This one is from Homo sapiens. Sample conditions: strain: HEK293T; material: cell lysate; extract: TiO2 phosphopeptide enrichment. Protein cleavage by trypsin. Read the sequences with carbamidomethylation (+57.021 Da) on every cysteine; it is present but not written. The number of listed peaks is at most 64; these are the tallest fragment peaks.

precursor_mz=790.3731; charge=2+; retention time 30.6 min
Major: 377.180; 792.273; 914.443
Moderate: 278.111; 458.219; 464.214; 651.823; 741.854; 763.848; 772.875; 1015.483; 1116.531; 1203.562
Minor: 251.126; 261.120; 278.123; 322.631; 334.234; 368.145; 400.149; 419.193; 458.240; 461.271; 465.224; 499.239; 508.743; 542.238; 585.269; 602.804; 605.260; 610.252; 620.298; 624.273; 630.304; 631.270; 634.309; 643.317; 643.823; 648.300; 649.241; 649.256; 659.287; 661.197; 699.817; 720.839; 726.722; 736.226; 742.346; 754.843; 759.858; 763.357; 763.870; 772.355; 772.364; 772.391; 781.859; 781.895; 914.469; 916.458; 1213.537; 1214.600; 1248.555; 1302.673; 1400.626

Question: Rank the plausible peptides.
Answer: YNVSTTPY(+79.97)LQSVK (99%)

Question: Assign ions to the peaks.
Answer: 461.271 is y4; 914.443 is y7; 1015.483 is y8; 1116.531 is y9; 1203.562 is y10; 651.823 is y11^2+; 278.111 is b2; 377.180 is b3; 464.214 is b4; 763.357 is b7; 499.239 is y8-18^2+; 648.300 is b6-18; 781.859 is prec-17^2+

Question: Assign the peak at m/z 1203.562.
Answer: m/z 1203.562 is assigned as y10, that is, the last 10 residues (STTPYLQSVK), charge 1+.

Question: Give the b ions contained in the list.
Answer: b2, b3, b4 and b7.